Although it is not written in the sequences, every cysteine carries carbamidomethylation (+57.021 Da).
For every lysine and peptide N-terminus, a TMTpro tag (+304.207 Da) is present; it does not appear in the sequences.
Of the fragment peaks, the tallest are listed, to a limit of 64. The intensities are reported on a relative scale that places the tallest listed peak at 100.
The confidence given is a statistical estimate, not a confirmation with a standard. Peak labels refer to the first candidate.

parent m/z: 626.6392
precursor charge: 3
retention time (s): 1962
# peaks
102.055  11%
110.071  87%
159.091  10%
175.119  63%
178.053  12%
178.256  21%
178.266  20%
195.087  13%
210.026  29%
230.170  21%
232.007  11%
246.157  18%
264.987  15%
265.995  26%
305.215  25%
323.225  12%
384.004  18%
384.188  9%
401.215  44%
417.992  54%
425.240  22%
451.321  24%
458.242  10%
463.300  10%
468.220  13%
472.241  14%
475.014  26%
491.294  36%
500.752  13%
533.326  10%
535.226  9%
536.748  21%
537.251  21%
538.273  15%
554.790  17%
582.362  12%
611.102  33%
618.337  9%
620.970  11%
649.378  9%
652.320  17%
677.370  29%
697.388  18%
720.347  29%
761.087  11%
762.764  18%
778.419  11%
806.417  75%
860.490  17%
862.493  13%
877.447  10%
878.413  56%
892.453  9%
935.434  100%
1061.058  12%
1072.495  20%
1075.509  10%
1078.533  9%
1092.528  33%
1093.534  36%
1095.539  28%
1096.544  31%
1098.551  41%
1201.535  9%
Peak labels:
102.055	imm(E)
110.071	imm(H)
159.091	imm(W)
175.119	y1
195.087	int. HG
305.215	tag ion
384.188	y3-NH3
401.215	y3
463.300	a1
468.220	y8^2
472.241	b4^2
491.294	b1
500.752	b5^2
536.748	y9^2
537.251	y9^2 M+1
538.273	y4
649.378	a2
652.320	y5
677.370	b2
778.419	a3
806.417	b3
878.413	y7
935.434	y8
1072.495	y9
1201.535	y10
Top hit: WWEHGPENHPER
Posterior probability: 99%
Alternative assignments: none
Modifications: only the fixed ones
Monoisotopic mass: 1876.8930 Da
Cleavages seen: 9 of 11
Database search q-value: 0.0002
Protein: Ryanodine receptor 2 (Ryr2, E9Q401)
Protein positions: 3248-3259
Species: Mus musculus
Order taken from the database: P6-E7, P10-E11

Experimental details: The biological material was derived from Mus musculus. Recorded for this sample: material: heart. Peptides were generated by digestion with trypsin. These are HCD spectra acquired on Orbitrap Fusion Lumos.